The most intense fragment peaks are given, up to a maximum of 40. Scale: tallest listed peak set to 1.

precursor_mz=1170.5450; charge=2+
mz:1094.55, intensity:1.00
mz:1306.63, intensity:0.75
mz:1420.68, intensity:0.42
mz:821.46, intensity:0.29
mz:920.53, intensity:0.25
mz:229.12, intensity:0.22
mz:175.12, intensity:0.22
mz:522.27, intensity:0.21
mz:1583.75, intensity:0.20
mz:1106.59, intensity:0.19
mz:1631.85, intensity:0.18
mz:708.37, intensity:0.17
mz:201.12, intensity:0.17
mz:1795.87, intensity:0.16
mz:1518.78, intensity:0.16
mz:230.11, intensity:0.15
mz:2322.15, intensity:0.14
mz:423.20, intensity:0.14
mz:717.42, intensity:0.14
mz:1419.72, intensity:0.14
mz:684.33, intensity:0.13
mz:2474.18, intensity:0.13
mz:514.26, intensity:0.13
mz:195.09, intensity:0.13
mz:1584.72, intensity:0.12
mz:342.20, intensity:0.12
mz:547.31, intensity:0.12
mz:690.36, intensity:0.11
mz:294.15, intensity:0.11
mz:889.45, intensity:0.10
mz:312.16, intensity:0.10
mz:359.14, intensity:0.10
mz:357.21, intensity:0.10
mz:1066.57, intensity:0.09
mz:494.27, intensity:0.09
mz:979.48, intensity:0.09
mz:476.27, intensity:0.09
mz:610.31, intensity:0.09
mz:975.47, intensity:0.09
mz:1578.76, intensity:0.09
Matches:
1) GWDVDALYNPDPEALGTSYTR [90%]
Modified residues: none
Elemental formula: C104H150N26O36
Precursor mass error: +2.1 ppm
Explained intensity: 39%
Protein match: Erythronolide synthase, modules 1 and 2 (eryA3, A0ABY3YTD1)
Order not shown by the fragments: G1-D3, V4-L7, P10-D11, P12-L15, G16-T20
Explained peaks: y10 1094.55, y12 1306.63, y13 1420.68, y1 175.12, y14 1583.75, y6 684.33, b3 359.14, y9-H2O 979.48

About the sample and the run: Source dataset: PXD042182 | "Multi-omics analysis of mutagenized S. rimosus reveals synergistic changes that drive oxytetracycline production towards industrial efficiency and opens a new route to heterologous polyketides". The sample comes from Streptomyces rimosus subsp. rimosus. Conditions of this sample: material: cells. Digestion enzyme: trypsin. The instrument in this experiment was Q Exactive HF. The peak lists were processed by MaxQuant, which moves fragments of known charge to their 1+ m/z.